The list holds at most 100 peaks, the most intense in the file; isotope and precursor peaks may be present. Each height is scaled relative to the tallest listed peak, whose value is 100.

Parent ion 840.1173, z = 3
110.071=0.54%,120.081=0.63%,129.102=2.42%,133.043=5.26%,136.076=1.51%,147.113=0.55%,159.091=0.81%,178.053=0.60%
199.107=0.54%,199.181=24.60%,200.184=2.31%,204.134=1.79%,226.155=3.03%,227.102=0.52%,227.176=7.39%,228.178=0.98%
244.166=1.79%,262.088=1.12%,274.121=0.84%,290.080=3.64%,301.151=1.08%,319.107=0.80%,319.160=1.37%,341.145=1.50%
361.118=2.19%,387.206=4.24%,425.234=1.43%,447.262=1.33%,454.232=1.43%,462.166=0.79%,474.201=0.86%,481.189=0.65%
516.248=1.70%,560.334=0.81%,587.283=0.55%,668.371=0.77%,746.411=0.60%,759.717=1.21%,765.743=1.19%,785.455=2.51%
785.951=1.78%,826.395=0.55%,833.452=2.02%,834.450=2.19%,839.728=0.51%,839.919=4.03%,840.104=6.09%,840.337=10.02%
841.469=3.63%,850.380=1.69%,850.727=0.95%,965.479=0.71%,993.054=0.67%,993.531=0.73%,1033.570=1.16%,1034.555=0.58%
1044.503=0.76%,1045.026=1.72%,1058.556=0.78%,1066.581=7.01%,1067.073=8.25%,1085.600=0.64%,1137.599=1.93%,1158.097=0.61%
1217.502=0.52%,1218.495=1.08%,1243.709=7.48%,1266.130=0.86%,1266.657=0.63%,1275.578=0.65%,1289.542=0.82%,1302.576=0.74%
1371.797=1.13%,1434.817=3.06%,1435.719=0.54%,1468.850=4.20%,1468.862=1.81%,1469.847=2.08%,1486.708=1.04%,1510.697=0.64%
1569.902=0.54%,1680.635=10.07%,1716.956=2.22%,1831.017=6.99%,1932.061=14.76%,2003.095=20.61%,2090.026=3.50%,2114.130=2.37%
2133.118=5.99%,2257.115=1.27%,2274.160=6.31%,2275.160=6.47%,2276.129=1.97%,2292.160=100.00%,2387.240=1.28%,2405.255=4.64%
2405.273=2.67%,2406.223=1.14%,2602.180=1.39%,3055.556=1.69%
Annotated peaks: [(120.08, "imm F"), (129.10, "y1-H2O"), (133.04, "imm C(cam)"), (147.11, "y1"), (159.09, "imm W"), (199.11, "internal TP"), (199.18, "a2"), (200.18, "a2 M+1"), (204.13, "y2"), (226.16, "internal PK"), (227.18, "b2"), (228.18, "b2 M+1"), (262.09, "internal C[+57.0215]E-CO"), (274.12, "internal IC[+57.0215]"), (290.08, "internal C[+57.0215]E"), (301.15, "y3-H2O"), (319.16, "y3"), (361.12, "internal C[+57.0215]EA"), (387.21, "b3"), (447.26, "y4"), (462.17, "internal C[+57.0215]EAT"), (474.20, "internal IC[+57.0215]EA"), (516.25, "b4"), (560.33, "y5"), (587.28, "b5"), (746.41, "y6"), (785.46, "y14++"), (785.95, "y14++ M+1"), (833.45, "y7"), (834.45, "precursor-NH3+++"), (993.05, "y18-H2O++"), (993.53, "y18-NH3++"), (1033.57, "y9"), (1066.58, "y19++"), (1137.60, "y20-H2O++"), (1158.10, "b20++"), (1243.71, "y11"), (1371.80, "y12"), (1468.85, "y13"), (1469.85, "y13 M+1"), (1569.90, "y14"), (1716.96, "y15"), (1831.02, "y16"), (1932.06, "y17"), (2003.10, "y18"), (2114.13, "y19-H2O"), (2274.16, "y20-H2O"), (2275.16, "y20-H2O M+1"), (2292.16, "y20"), (2387.24, "y21-H2O"), (2405.26, "y21")]
Assignment: LIC[+57.0215]EATNFTPKPITVSWLKDGK (very high, 99%)
PTMs: carbamidomethylation on C3
Share of listed intensity explained: 74%
Measured neutral mass: 2517.330 Da
Order taken from the database: P12-I13, T14-V15

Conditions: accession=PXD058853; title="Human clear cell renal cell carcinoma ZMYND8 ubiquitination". The sample material stems from Homo sapiens. The study asks how the ubiquitin ligase adaptor SPOP modifies ZMYND8 in clear cell renal cell carcinoma and drives mTOR inhibitor resistance. For this dataset, tagged ZMYND8 was co-expressed with ubiquitin and SPOP in 293T cells and immunopurified (anti-HA or anti-Flag) to map ubiquitination sites. The sample: strain: HEK293T; material: cell lysate immunoprecipitate; genotype: overexpression of tagged ZMYND8, ubiquitin and SPOP. The enzyme used for digestion was trypsin. Run on LTQ Orbitrap Elite. Processing: isotope clusters collapsed and converted to charge 1; other peaks left as measured.